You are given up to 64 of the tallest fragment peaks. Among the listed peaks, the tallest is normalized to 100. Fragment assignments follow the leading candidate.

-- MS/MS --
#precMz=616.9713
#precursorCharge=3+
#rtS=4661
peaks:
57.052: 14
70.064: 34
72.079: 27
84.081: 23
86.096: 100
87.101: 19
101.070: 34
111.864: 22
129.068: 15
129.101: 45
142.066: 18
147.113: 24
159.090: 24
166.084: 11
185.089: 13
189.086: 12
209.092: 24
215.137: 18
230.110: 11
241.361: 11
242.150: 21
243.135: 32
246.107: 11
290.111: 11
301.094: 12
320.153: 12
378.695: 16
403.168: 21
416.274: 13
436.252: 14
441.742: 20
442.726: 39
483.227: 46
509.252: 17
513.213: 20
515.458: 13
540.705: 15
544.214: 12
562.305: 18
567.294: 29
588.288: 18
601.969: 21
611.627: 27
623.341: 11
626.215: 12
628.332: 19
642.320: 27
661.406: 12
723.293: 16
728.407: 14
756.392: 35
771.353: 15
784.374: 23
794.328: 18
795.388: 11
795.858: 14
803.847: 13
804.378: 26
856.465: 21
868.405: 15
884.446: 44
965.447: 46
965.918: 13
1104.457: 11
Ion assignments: y1 +K = 147.11, y4 +AFA = 436.25, y5 +M = 567.29, y7 +DW = 868.41, y8 +P = 965.45, y8^2 = 483.23, b2 +LE = 243.14, b6 = 756.39, b6^2 = 378.70, b7 +Q = 884.45, b7^2 = 442.73, y1-H2O = 129.10, y13-NH3^2 = 795.39, a2 = 215.14, immonium P = 70.06, immonium K-NH3 = 84.08, immonium L/I = 86.10, immonium Q = 101.07, immonium W = 159.09, immonium L/I+i = 87.10
Hits:
#1 LEDRIEQPDWMAFAK (confidence 0.99)
Modifications: none
Mass error: +2.4 ppm
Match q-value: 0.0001
Stretches of unproven order: L1-E2, D3-E6, D9-W10, A12-A14

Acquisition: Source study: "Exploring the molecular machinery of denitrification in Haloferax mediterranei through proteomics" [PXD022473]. Source organism: Haloferax mediterranei ATCC 33500. Conditions of this sample: strain: R-4 (ATCC 33500); material: membrane fraction (detergent micelles); genotype: wild type; treatment: anaerobic with 50 mM nitrate (denitrifying); time: 6 days anaerobic incubation; medium: 20% salt water with 0.5% yeast extract; extract: Triton X-100 solubilised membrane proteins; method: reversed-phase peptide LC, positive ESI QTOF, Auto MS/MS. Peptides were generated by digestion with trypsin. The experiment used CID for fragmentation.